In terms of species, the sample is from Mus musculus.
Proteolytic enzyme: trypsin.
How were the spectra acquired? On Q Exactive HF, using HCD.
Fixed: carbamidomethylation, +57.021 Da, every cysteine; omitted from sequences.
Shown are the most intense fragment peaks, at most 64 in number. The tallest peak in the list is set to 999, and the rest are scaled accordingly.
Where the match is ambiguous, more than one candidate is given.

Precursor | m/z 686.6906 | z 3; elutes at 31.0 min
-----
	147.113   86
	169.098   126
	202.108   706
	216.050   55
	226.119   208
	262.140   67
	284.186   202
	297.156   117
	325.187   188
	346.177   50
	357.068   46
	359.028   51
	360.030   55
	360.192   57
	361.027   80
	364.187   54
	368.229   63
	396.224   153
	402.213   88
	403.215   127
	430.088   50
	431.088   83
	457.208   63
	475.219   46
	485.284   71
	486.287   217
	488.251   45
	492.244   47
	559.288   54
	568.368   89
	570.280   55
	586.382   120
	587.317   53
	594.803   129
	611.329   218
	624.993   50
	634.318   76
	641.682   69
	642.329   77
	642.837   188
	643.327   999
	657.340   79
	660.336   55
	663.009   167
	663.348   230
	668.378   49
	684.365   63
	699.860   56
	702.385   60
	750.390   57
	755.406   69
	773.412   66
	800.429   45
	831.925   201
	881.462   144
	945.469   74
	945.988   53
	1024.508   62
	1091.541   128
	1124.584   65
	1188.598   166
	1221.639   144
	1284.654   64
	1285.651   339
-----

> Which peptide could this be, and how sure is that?
APQVYTIPPPKEQ[+0.9840]M[+15.9949]AKDK
Assignment confidence: strong, 90%

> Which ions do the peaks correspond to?
147.113 y(1)
169.098 b(2)
226.119 internal PQ
262.140 y(2)
297.156 b(3)
325.187 internal PQV
346.177 internal VYT-H2O
364.187 internal VYT
368.229 a(4)
396.224 b(4)
488.251 internal PQVY
492.244 internal QVYT
559.288 b(5)
594.803 y(10)^2
611.329 y(11)-CH4SO^2
634.318 y(11)-H2O^2
642.329 b(6)-H2O
643.327 y(11)^2
660.336 b(6)
663.009 y(17)^3
663.348 y(17)^3 isotope
699.860 y(12)^2
702.385 internal PQVYTI
750.390 y(13)^2
755.406 b(7)-H2O
773.412 b(7)
831.925 y(14)^2
881.462 y(15)^2
1091.541 y(9)
1188.598 y(10)
1285.651 y(11)